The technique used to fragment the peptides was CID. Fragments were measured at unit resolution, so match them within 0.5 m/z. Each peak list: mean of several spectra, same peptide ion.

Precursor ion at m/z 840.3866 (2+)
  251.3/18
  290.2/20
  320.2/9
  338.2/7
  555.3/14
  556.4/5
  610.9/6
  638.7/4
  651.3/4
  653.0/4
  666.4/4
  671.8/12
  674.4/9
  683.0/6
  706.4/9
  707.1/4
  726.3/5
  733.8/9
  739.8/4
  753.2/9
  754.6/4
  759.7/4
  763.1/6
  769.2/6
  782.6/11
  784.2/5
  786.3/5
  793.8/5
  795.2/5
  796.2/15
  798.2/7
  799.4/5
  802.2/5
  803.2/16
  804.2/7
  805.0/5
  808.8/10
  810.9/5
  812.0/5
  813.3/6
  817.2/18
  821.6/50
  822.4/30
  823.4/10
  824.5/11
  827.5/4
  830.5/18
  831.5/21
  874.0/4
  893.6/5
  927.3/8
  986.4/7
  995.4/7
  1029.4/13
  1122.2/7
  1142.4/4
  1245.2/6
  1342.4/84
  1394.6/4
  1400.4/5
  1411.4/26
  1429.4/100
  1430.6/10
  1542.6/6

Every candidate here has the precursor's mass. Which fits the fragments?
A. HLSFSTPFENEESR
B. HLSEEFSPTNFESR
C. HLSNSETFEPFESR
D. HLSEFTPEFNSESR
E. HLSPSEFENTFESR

Candidate E: HLSPSEFENTFESR.

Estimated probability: 99%
Annotation:
* 753.2 = y_6
* 1029.4 = y_8
* 1342.4 = y_11
* 671.8 = y_11^2
* 1429.4 = y_12
* 1542.6 = y_13
* 251.3 = b_2
* 338.2 = b_3
* 651.3 = b_6
* 798.2 = b_7
* 927.3 = b_8
* 1142.4 = b_10
* 1411.4 = y_12-18
* 706.4 = y_12-18^2
* 320.2 = b_3-18
* 1400.4 = b_12-18
* 831.5 = precursor-18^2
* 1430.6 = y_12+i